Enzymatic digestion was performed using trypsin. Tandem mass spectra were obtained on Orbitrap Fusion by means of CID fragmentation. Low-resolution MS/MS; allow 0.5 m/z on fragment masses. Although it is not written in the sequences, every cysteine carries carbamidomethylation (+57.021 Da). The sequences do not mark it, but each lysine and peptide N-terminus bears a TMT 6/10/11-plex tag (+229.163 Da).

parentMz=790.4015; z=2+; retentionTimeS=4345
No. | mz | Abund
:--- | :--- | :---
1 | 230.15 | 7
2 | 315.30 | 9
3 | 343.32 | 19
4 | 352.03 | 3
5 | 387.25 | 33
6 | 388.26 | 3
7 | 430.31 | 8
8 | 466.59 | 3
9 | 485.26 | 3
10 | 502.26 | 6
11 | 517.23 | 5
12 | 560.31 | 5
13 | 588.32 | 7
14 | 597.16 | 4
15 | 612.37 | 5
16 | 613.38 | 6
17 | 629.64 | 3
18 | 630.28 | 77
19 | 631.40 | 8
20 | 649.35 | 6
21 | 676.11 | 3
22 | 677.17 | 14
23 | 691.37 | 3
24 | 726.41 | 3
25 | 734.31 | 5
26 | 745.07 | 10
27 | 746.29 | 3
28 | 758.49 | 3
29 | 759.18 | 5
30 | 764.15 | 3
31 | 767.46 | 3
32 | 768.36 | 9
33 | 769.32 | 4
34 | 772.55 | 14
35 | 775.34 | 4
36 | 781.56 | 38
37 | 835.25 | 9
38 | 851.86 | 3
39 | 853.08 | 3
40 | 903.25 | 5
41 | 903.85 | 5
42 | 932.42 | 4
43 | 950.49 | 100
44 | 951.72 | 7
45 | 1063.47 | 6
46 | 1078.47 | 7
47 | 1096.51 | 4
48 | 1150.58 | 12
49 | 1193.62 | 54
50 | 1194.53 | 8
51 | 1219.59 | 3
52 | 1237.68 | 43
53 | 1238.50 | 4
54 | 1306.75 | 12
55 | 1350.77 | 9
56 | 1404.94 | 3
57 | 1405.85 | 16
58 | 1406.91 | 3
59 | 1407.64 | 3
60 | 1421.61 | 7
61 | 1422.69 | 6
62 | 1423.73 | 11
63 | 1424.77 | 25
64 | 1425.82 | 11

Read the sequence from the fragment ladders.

The precursor has m/z 790.4015 and charge 2+, which gives a neutral mass of 1578.788 Da.

For the y series, read from the C-terminus and start from water plus a proton (19.018):
y(n) 387.25: +368.23 = an unresolved gap
y(n) 502.26: +115.01 = D
y(n) 630.28: +128.02 = Q
y(n) 1063.47: +433.19 = an unresolved gap
y(n) 1150.58: +87.11 = S
y(n) 1237.68: +87.10 = S
From the final y ion to the whole peptide (MH+): 342.12 = L/I with the terminal +229.16

b ions in order from the N-terminus, measured from a proton (1.007):
b1 343.32: +342.31 = L/I with the terminal +229.16
b2 430.31: +86.99 = S
b3 517.23: +86.92 = S
b4 677.17: +159.94 = C(+57.02)
b5 734.31: +57.14 = G
b6 835.25: +100.94 = T
b7 950.49: +115.24 = D
b8 1078.47: +127.98 = Q
b9 1193.62: +115.15 = D
b10 1306.75: +113.13 = L/I
b11 1405.85: +99.10 = V
MH+ - H2O - last b ion: 155.94 = R

For the matched peptide, ISSCGTDQDLVR, the calculated mass is 1578.787 Da. The masses do not tell L from I, so that choice is not read from the ladders.

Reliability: very high, 99%
Assigned peaks: {"b7": 950.49, "y5": 630.28, "b9": 1193.62, "y11": 1237.68, "prec-H2O 2+": 781.56, "y3": 387.25, "b1": 343.32, "b11": 1405.85, "b4": 677.17, "b10": 1306.75, "y10": 1150.58, "a1": 315.30, "b6": 835.25, "b2": 430.31, "b9 M+1": 1194.53, "y5 M+1": 631.40, "b8": 1078.47, "a4": 649.35, "y5-NH3": 613.38, "y4": 502.26, "y9": 1063.47, "b5": 734.31, "b3": 517.23, "y5-H2O": 612.37, "y11 M+1": 1238.50, "b7-H2O": 932.42, "y3 M+1": 388.26, "y11-H2O": 1219.59, "y4-NH3": 485.26, "b11 M+1": 1406.91}